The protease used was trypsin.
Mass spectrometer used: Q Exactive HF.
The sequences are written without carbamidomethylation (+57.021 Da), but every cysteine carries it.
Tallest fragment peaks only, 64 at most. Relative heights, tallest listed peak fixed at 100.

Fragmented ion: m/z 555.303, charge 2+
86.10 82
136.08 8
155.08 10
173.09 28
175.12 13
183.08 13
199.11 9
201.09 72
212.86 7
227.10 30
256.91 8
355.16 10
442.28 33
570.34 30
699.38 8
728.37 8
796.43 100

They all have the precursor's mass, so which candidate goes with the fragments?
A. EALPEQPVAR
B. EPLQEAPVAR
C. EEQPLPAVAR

A. b and y ion matches: 6 for A, 3 for B and 1 for C.

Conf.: 0.99
Explained peaks: 796.43 y7, 86.10 imm(L/I), 201.09 b2, 442.28 y4, 570.34 y5, 227.10 int PE, 173.09 a2, 175.12 y1, 183.08 b2-H2O, 355.16 int PEQ, 199.11 int PE-CO, 699.38 y6